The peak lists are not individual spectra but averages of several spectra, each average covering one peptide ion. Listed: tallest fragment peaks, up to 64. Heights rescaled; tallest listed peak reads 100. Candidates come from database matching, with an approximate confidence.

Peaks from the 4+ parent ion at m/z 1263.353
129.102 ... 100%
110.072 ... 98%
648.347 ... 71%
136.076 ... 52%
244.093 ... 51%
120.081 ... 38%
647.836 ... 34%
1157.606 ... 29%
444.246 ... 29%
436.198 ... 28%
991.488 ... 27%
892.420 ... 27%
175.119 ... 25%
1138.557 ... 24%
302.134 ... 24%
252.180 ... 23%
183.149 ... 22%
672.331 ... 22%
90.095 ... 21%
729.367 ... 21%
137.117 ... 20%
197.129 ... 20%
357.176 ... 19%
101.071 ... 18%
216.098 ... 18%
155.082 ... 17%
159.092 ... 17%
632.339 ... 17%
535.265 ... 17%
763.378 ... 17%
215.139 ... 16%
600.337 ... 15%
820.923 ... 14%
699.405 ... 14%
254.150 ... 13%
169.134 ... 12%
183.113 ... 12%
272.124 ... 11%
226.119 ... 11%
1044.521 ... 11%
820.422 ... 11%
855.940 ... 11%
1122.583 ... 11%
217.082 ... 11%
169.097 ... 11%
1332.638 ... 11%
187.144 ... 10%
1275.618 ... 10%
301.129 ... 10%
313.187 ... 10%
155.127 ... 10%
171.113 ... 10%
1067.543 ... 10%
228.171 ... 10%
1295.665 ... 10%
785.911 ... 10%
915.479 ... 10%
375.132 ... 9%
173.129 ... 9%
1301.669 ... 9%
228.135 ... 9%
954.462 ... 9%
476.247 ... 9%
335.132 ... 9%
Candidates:
1. KVTDGVVTDEIHYLSAIEEGN[Deamidated]YVIAQANSNLDEEGHFVEDLVTC[Carbamidomethyl]R (outside chance, 30%)
2. KVTDGVVTDEIHYLSAIEEGNYVIAQANSN[Deamidated]LDEEGHFVEDLVTC[Carbamidomethyl]R (outside chance, 30%)
3. KVTDGVVTDEIHYLSAIEEGNYVIAQAN[Deamidated]SNLDEEGHFVEDLVTC[Carbamidomethyl]R (outside chance, 25%)
From protein: DNA-directed RNA polymerase subunit beta (rpoB, P0A8V2)
Labelled peaks, assuming the first:
- Imm-Q, 101.071
- Imm-H, 110.072
- Imm-F, 120.081
- Imm-Y, 136.076
- y_1, 175.119
- internal TD, 217.082
- internal NL, 228.135
- b_2, 228.171
- internal DGV, 272.124
- internal HY, 301.129
- internal IAQ, 313.187
- y_3, 436.198
- b_4, 444.246
- y_4, 535.265
- b_6, 600.337
- b_12++, 647.836
- y_5, 648.347
- b_7, 699.405
- b_13++, 729.367
- y_6, 763.378
- b_14++, 785.911
- b_15-H2O++, 820.422
- b_15-H2O++ M+1, 820.923
- b_16-H2O++, 855.940
- y_7, 892.420
- b_9, 915.479
- y_8, 991.488
- b_10, 1044.521
- y_9, 1138.557
- b_11, 1157.606
- y_10, 1275.618
- y_11, 1332.638

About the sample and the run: Taxon: Escherichia coli. Fragmented by HCD.